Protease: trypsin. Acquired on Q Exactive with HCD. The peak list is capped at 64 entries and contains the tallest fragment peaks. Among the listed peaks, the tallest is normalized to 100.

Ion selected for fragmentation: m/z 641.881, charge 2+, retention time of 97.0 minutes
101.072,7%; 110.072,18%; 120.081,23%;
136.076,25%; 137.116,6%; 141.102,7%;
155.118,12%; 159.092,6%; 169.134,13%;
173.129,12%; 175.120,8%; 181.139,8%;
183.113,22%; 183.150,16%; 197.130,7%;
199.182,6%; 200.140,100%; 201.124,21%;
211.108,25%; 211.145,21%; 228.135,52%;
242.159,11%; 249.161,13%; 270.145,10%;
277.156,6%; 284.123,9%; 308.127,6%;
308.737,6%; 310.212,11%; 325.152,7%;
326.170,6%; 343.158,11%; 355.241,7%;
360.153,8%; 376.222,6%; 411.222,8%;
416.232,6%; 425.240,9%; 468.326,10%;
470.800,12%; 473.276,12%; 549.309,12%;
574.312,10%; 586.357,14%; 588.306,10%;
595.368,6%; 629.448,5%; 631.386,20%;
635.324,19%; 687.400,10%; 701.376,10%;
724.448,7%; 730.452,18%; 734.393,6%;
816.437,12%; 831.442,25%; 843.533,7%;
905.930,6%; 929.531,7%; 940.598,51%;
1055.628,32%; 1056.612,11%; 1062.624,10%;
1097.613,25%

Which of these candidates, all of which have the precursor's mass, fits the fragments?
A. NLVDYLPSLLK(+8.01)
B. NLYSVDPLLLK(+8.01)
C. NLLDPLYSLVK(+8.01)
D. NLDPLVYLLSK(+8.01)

Candidate D, NLDPLVYLLSK(+8.01). Matches (b and y ions) = 3 for A, 2 for B, 3 for C and 11 for D.

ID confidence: almost certain, 99%
Assignments: 200.140 -> a2 | 228.135 -> b2 | 940.598 -> y8 | 1055.628 -> y9 | 136.076 -> Y immonium | 211.108 -> b2-NH3 | 183.113 -> internal LS-H2O | 211.145 -> internal PL | 201.124 -> internal LS | 631.386 -> y5 | 730.452 -> y6 | 183.150 -> internal PL-CO | 586.357 -> internal PLVYL | 249.161 -> internal YL-CO | 473.276 -> internal PLVY | 470.800 -> y8 2+ | 173.129 -> internal LS-CO | 242.159 -> y2 | 310.212 -> internal PLV | 343.158 -> b3 | 468.326 -> y4 | 425.240 -> internal DPLV | 843.533 -> y7 | 325.152 -> b3-H2O | 355.241 -> y3 | 326.170 -> internal LDP | 137.116 -> y1-H2O | 277.156 -> internal YL | 376.222 -> internal LVY